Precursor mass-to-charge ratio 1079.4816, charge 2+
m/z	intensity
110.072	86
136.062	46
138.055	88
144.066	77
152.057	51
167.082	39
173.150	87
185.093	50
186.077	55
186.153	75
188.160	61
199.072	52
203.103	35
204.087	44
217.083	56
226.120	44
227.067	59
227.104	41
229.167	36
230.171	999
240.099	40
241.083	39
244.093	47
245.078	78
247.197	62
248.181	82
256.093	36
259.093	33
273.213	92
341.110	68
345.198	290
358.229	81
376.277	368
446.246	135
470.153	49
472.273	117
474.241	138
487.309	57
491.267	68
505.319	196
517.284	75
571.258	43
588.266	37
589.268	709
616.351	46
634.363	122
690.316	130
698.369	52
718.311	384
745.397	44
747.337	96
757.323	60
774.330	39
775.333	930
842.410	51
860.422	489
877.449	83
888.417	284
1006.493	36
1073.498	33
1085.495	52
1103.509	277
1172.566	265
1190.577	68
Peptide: (tmt)-DEDEGIPS(ph)ENEEEK(tmt)
ID confidence: 0.99
Lower-ranked matches: nothing close
PTMs: a TMT 6/10/11-plex tag on the N-terminus, phosphorylation on S8 and a TMT 6/10/11-plex tag on K14
Chemical formula: C80[13C]8H139N18[15N]2O40P
Calculated mass: 2156.9404 Da
Intensity explained: 73%
Bond coverage: 11 of 13
From protein: A-kinase anchor protein 13 (Akap13, E9Q394)
Residues: 2301-2314
Taxon: Mus musculus
Precursor neutral mass: 2156.949 Da
Residues the ladder does not order: P7-S8, N10-E11
Peak annotations:
217.08 → internal ED-CO
227.07 → internal ED-H2O
230.17 → whole tag
241.08 → internal EE-H2O
244.09 → internal EN
245.08 → internal ED
259.09 → internal EE
345.20 → b1
376.28 → y1
446.25 → a2
474.24 → b2
487.31 → y2-H2O
505.32 → y2
571.26 → b3-H2O
589.27 → b3
616.35 → y3-H2O
634.36 → y3
690.32 → a4
718.31 → b4
745.40 → y4-H2O
747.34 → a5
757.32 → b5-H2O
775.33 → b5
860.42 → y5-NH3
877.45 → y5
888.42 → b6
1006.49 → y6
1172.57 → y8-H3PO4

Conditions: The sample material stems from Mus musculus. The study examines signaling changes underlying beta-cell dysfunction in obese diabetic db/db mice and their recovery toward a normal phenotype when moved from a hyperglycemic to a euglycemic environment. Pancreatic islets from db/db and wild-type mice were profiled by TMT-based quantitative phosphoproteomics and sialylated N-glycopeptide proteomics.